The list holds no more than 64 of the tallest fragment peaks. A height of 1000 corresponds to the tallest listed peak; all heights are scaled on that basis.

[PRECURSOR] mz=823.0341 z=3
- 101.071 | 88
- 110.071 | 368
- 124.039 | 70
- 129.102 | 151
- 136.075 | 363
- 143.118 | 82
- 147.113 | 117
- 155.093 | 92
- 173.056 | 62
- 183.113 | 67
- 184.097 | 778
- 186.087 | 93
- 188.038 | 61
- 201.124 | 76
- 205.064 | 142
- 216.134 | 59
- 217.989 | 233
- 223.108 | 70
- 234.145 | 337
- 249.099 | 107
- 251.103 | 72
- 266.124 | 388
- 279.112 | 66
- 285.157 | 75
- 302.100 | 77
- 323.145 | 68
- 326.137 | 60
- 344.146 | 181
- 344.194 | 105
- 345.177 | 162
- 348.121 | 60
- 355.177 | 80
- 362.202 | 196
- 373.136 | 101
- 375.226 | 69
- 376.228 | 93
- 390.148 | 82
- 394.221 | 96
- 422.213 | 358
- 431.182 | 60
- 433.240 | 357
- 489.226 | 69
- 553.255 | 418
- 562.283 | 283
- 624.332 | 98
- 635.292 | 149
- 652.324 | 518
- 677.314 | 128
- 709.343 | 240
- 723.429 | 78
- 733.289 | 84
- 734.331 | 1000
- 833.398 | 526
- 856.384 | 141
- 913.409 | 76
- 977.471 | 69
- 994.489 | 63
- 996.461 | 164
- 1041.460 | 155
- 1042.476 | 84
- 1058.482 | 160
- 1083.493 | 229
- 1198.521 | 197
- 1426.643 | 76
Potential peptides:
- HQGVMVGM(+15.99)GQK(+100.02)DSYVGDEAQSK [very strong]
Bonds covered: 20 of 21 | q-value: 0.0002 | Neutral mass: 2466.080 Da | Order not shown by the fragments: H1-Q2
Identified fragments:
- 101.071 | 88 (imm Q)
- 110.071 | 368 (imm H)
- 124.039 | 70 (unknown)
- 129.102 | 151 (y1-18)
- 136.075 | 363 (imm Y)
- 143.118 | 82 (unknown)
- 147.113 | 117 (y1)
- 155.093 | 92 (unknown)
- 173.056 | 62 (internal GD)
- 183.113 | 67 (unknown)
- 184.097 | 778 (unknown)
- 186.087 | 93 (internal QG)
- 188.038 | 61 (unknown)
- 201.124 | 76 (unknown)
- 205.064 | 142 (internal GM(+15.99))
- 216.134 | 59 (y2-18)
- 217.989 | 233 (unknown)
- 223.108 | 70 (internal SY-28)
- 234.145 | 337 (y2)
- 249.099 | 107 (b2-17)
- 251.103 | 72 (internal SY)
- 266.124 | 388 (b2)
- 279.112 | 66 (unknown)
- 285.157 | 75 (internal QGV)
- 302.100 | 77 (internal GDE)
- 323.145 | 68 (b3)
- 326.137 | 60 (unknown)
- 344.146 | 181 (internal K(+100.02)D)
- 344.194 | 105 (y3-18)
- 345.177 | 162 (y3-17)
- 348.121 | 60 (unknown)
- 355.177 | 80 (b7(2+))
- 362.202 | 196 (y3)
- 373.136 | 101 (internal GDEA)
- 375.226 | 69 (unknown)
- 376.228 | 93 (unknown)
- 390.148 | 82 (unknown)
- 394.221 | 96 (a4)
- 422.213 | 358 (b4)
- 431.182 | 60 (unknown)
- 433.240 | 357 (y4)
- 489.226 | 69 (unknown)
- 553.255 | 418 (b5)
- 562.283 | 283 (y5)
- 624.332 | 98 (a6)
- 635.292 | 149 (b11(2+))
- 652.324 | 518 (b6)
- 677.314 | 128 (y6)
- 709.343 | 240 (b7)
- 723.429 | 78 (unknown)
- 733.289 | 84 (unknown)
- 734.331 | 1000 (y7)
- 833.398 | 526 (y8)
- 856.384 | 141 (b8)
- 913.409 | 76 (b9)
- 977.471 | 69 (unknown)
- 994.489 | 63 (unknown)
- 996.461 | 164 (y9)
- 1041.460 | 155 (b10)
- 1042.476 | 84 (unknown)
- 1058.482 | 160 (unknown)
- 1083.493 | 229 (y10)
- 1198.521 | 197 (y11)
- 1426.643 | 76 (y12)

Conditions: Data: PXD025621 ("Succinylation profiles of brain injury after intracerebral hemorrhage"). Source species: Mus musculus. Recorded for this sample: strain: C57BL/6; material: brain tissue; treatment: sham (saline injection); time: 3 days after surgery; extract: succinyllysine-enriched peptides. Digestion enzyme: trypsin. Fragmentation by HCD; spectra measured on Q Exactive HF.